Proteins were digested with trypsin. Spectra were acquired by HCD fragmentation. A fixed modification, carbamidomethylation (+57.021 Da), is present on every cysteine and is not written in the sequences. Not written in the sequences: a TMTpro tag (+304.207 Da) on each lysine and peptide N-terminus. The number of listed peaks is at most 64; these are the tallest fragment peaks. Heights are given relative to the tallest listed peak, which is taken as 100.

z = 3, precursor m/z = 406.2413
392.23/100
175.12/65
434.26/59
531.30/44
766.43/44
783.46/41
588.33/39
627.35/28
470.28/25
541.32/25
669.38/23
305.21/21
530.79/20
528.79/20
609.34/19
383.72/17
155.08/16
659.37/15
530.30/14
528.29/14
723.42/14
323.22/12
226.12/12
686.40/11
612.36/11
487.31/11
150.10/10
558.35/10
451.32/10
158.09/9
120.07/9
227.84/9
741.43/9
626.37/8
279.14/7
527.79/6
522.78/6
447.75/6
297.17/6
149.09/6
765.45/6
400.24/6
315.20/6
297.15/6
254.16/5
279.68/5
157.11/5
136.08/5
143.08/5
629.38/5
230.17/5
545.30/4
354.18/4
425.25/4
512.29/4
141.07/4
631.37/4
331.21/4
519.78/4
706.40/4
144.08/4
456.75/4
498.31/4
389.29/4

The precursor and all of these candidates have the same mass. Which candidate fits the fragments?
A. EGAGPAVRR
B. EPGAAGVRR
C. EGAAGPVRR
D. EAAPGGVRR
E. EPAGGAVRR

Answer B: EPGAAGVRR. b and y ions matched to peaks: 4 for A, 12 for B, 4 for C, 5 for D and 8 for E.

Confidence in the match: 99%
Fragment ions:
y1	175.12
y4	487.31
y5	558.35
y5²⁺	279.68
y6	629.38
y6²⁺	315.20
y7	686.40
y8	783.46
y8²⁺	392.23
b1	434.26
b3	588.33
b4	659.37
y1-H2O	157.11
y1-NH3	158.09
y4-NH3	470.28
y5-NH3	541.32
y6-NH3	612.36
y7-NH3	669.38
y8-NH3	766.43
y8-NH3²⁺	383.72
a4	631.37
precursor-H2O³⁺	400.24
internal-AA	143.08
internal-PG	155.08
internal-PGA	226.12
internal-PGAA	297.15
internal-PGAAG	354.18
tag ion	305.21